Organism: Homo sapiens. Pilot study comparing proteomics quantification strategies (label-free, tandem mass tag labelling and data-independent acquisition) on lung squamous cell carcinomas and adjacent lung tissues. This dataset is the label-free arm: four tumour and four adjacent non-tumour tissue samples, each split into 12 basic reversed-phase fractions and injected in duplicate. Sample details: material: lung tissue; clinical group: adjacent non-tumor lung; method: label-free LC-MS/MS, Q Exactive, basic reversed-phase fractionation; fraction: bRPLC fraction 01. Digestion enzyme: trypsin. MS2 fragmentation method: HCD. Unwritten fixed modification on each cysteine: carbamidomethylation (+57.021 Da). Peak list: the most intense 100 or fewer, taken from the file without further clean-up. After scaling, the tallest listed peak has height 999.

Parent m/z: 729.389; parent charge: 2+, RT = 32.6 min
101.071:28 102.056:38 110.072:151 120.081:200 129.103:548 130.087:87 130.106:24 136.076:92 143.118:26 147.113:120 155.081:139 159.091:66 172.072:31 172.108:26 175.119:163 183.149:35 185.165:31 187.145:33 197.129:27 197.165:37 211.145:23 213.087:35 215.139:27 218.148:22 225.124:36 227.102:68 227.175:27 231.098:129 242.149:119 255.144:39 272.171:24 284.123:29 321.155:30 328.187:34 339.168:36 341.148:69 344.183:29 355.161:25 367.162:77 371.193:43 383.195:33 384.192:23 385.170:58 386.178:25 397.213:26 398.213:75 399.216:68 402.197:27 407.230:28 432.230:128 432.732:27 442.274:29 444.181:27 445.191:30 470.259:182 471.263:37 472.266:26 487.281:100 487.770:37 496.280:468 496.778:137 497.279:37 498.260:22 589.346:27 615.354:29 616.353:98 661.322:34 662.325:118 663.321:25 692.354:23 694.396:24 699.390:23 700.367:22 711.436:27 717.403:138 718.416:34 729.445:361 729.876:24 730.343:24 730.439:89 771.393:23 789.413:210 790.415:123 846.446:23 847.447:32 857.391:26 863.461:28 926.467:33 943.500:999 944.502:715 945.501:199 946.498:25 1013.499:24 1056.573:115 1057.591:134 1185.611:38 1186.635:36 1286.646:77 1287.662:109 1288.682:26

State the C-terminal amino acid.
R, that is, arginine.

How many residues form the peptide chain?
Number of residues: 12.

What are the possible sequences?
1) [Carbamyl]-KTEIPEQFGPIR | 0.99

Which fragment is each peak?
943.500 (y8), 944.502 (y8 M+1), 120.081 (F immonium), 945.501 (y8 M+2), 175.119 (y1), 717.403 (y6), 1056.573 (y9), 385.170 (b3-NH3), 371.193 (b6^2+), 255.144 (b2-H2O), 102.056 (E immonium), 1185.611 (y10), 926.467 (y8-NH3), 442.274 (y4), 344.183 (internal TEI), 101.071 (Q immonium), 402.197 (b3), 589.346 (y5), 172.108 (b1), 946.498 (y8 M+3), 355.161 (internal PEQ), 384.192 (b3-H2O), 846.446 (y7), 498.260 (b4-NH3), 700.367 (y6-NH3)

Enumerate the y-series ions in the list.
y1, y4, y5, y6, y7, y8, y9 and y10.

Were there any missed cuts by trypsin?
Missed cleavages: 1; C-terminal to K1.

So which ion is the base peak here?
Ion: y8. m/z: 943.500. Corresponds to the last 8 residues (PEQFGPIR), charge 1+.